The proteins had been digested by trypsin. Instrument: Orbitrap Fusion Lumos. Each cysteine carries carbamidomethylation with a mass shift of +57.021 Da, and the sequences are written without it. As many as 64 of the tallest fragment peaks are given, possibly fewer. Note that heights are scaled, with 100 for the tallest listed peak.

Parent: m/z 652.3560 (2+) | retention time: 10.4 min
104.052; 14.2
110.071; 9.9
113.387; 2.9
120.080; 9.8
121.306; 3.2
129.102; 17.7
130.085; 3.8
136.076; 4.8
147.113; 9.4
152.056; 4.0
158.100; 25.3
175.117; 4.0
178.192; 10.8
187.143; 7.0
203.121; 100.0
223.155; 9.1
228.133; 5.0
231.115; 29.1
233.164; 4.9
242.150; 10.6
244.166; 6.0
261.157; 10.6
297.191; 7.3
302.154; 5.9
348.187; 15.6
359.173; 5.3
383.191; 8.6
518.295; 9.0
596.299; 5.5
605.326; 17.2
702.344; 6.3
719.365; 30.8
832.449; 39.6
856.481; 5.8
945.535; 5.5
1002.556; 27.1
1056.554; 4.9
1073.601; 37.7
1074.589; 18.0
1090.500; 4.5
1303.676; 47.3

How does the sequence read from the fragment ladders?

Taking the precursor at m/z 652.3560 with its charge of 2+, we get a neutral mass of 1302.697 Da.

y ladder from the C-terminus, baseline water + proton = 19.018:
y1 147.113: +128.095 = K
y2 261.157: +114.044 = N
y3 348.187: +87.030 = S
y5 518.295: +170.108 = a gap (could be A + V, or G + L/I, in either order)
y6 605.326: +87.031 = S
y7 719.365: +114.039 = N
y8 832.449: +113.084 = L/I
y9 945.535: +113.086 = L/I
y10 1002.556: +57.021 = G
y11 1073.601: +71.045 = A
MH+ minus the last y ion: 230.10 = a gap (could be E + T, or M + V, in either order)

Series: b; read from: N-terminus; start: a proton (1.007):
b2 231.115: +230.108 = a gap (could be E + T, or M + V, in either order)
b3 302.154: +71.039 = A
b4 359.173: +57.019 = G

That gives [gap 230.108]AGLLNS[gap 170.108]SNK; these steps do not settle the rest. L stands for leucine or isoleucine, which have the same mass.

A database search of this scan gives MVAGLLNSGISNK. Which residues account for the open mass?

MV accounts for the 230.108 gap (calc. 230.109).
GI accounts for the 170.108 gap (calc. 170.106).
Calculated mass 1302.697 Da; observed 1302.697 Da.

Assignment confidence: 0.99
Identified fragments: immonium M 104.052, y1-H2O 129.102, y1-NH3 130.085, y1 147.113, a2 203.121, int(LN) 228.133, b2 231.115, int(AGL) 242.150, y2 261.157, b3 302.154, y3 348.187, b4 359.173, y5 518.295, y6 605.326, y7-NH3 702.344, y7 719.365, y8 832.449, y9 945.535, y10 1002.556, y11-NH3 1056.554, y11 1073.601